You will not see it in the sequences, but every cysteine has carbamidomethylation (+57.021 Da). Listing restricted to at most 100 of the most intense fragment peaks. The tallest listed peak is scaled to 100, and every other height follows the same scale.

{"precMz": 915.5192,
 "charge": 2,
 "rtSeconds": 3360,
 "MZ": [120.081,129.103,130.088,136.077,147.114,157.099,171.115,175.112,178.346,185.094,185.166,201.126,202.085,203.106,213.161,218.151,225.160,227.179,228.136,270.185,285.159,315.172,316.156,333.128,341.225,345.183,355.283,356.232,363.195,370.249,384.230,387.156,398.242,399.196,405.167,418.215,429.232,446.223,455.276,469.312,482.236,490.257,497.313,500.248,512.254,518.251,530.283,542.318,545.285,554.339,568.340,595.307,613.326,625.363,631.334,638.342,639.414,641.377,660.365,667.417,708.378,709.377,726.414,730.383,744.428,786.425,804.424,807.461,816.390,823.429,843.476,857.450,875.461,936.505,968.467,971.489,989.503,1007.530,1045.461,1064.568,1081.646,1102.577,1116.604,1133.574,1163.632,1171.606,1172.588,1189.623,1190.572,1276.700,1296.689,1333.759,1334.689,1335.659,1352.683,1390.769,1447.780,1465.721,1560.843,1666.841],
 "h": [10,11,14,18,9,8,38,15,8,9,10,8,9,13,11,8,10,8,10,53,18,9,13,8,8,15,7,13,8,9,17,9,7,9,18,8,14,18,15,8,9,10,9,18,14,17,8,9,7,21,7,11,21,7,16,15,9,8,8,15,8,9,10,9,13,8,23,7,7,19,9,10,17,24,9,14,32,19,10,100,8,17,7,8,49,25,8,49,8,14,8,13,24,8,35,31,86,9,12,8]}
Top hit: VAVIGGGLVGALNACFLAK (almost certain, 99%)
Formula: C83H140N22O22S | Precursor error: +0.3 ppm | Share of listed intensity explained: 40% | Bonds covered: 15 of 18 | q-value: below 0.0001 | Organism: Mus musculus | Residues the ladder does not order: V1-A2, C15-L17
Ions assigned: 120.081 -> imm. F | 129.103 -> y1-H2O | 130.088 -> y1-NH3 | 147.114 -> y1 | 171.115 -> b2 | 201.126 -> y2-NH3 | 218.151 -> y2 | 228.136 -> internal IGG | 270.185 -> b3 | 285.159 -> internal IGGG | 497.313 -> b6 | 554.339 -> b7 | 638.342 -> y5 | 667.417 -> b8 | 709.377 -> y6 | 823.429 -> y7 | 936.505 -> y8 | 1007.530 -> y9 | 1064.568 -> y10 | 1163.632 -> y11 | 1276.700 -> y12 | 1333.759 -> y13 | 1390.769 -> y14 | 1447.780 -> y15 | 1560.843 -> y16

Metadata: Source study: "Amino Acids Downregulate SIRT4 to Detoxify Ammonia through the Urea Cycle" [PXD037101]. In terms of species, the sample is from Mus musculus. The proteins had been digested by trypsin. The measurements used Orbitrap Fusion Lumos as the mass spectrometer and HCD for fragmentation.